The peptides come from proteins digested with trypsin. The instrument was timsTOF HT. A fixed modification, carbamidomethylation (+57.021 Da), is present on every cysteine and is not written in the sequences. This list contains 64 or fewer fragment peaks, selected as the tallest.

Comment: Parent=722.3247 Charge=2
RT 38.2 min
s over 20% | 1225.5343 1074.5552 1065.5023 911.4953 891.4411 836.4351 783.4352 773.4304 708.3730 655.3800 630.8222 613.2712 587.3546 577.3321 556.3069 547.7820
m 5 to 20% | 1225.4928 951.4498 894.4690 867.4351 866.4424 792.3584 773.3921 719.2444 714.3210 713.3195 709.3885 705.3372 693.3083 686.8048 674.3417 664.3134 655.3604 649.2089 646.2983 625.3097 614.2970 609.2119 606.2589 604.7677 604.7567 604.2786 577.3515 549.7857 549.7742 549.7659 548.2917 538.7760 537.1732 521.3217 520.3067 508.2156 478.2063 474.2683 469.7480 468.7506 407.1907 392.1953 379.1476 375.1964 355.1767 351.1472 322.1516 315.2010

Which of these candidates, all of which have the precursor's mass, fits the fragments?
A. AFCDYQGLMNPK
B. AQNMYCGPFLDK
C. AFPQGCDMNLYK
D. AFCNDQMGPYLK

The answer is D.

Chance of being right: 0.99
Matched peaks:
- a3, 351.1472
- b3, 379.1476
- y4, 520.3067
- int. FCND, 537.1732
- y5, 577.3321
- y10-NH3^2+, 604.7567
- y10^2+, 613.2712
- y11^2+, 686.8048
- y6, 708.3730
- p-H2O^2+, 713.3195
- b6-NH3, 719.2444
- y7, 836.4351
- y8, 951.4498
- y9, 1065.5023
- y10, 1225.5343